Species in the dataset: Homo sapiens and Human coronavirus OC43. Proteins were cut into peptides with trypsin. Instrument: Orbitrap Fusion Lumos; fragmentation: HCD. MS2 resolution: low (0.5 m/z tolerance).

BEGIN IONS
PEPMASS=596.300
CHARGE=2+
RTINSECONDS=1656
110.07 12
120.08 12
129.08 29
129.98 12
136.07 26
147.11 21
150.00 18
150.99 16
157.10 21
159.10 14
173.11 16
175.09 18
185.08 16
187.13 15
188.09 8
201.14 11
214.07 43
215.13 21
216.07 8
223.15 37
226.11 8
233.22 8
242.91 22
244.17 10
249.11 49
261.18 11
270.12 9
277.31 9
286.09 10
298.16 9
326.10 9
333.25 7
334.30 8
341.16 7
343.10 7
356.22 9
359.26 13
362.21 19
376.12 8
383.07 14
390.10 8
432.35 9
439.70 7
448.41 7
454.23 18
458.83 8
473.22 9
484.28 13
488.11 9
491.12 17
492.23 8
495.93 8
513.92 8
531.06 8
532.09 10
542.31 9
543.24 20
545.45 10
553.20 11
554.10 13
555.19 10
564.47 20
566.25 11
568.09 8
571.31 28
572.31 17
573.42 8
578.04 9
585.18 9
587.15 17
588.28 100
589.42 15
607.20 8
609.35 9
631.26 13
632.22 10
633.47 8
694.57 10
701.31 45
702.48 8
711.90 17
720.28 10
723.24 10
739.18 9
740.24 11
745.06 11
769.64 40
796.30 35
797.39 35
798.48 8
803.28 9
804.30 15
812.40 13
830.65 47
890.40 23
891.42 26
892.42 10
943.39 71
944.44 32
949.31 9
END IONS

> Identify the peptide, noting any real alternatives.
TM(ox)LELPDQTK
Assignment confidence: 99%
Competing matches: none close

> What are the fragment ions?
{"147.11": "y1+ +K", "376.12": "y3+ +QT", "588.28": "y5+ +PD", "943.39": "y8+ +LEL", "249.11": "b2+ +TM(ox)", "362.21": "b3+ +L", "129.08": "y1-H2O+", "571.31": "y5-NH3+", "812.40": "y7-H2O+", "334.30": "a3+", "473.22": "b4-H2O+ or y4-H2O+", "491.12": "b4+ or y4+", "701.31": "y6+ or b6+", "589.42": "y5+ 13C"}

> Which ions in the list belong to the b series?
b2 and b3.

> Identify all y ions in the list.
y1, y3, y5 and y8.